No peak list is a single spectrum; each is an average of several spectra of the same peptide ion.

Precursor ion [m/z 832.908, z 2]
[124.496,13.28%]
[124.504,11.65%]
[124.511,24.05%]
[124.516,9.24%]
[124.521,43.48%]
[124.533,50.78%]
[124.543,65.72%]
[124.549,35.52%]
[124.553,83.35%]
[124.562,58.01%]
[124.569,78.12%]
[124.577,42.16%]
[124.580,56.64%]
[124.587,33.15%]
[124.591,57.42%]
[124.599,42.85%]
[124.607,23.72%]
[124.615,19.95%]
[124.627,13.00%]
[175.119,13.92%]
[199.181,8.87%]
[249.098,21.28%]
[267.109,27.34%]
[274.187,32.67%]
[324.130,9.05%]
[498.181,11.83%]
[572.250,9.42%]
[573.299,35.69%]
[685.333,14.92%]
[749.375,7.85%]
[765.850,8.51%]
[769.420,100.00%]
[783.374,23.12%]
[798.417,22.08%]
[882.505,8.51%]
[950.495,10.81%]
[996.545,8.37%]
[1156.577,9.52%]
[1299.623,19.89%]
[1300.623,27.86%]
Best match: LLTT[Phospho]C[Carbamidomethyl]NIPVPSDVR, probability 60% or LLT[Phospho]TC[Carbamidomethyl]NIPVPSDVR, probability 40%
Annotation for the first candidate: 175.12 (y_1), 274.19 (y_2), 573.30 (y_5), 769.42 (y_7), 882.51 (y_8), 996.55 (y_9), 1156.58 (y_10), 685.33 (b_6-H3PO4), 798.42 (b_7-H3PO4), 199.18 (a_2)

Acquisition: This sample is of Escherichia coli origin. Which fragmentation method? HCD.